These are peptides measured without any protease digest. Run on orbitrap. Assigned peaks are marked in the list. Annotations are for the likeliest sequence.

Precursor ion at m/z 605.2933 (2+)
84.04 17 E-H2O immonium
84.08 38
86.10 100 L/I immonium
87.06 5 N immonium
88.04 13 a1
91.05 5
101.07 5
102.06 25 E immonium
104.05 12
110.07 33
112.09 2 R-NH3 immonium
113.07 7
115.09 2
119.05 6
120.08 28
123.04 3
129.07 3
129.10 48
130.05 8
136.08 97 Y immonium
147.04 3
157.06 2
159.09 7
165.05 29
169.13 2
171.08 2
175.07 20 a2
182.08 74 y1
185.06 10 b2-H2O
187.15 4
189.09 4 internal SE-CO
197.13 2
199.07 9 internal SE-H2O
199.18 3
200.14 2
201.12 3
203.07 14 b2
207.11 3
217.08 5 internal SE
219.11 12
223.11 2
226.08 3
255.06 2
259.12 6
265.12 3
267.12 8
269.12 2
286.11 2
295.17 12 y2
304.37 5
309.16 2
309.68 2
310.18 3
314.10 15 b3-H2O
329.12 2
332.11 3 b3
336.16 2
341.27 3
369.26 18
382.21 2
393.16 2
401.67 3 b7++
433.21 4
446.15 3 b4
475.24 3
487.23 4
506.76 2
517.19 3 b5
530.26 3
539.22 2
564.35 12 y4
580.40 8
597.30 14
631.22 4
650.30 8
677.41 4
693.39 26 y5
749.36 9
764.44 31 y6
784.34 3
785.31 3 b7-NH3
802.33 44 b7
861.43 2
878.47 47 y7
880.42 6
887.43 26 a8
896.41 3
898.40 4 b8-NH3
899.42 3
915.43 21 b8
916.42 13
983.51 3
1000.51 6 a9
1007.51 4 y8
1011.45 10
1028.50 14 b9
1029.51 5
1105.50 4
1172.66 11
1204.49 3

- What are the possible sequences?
  * DSENAERILY (confidence 99%)

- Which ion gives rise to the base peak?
  Peak at m/z 86.10, assigned L/I immonium: the immonium ion of leucine or isoleucine.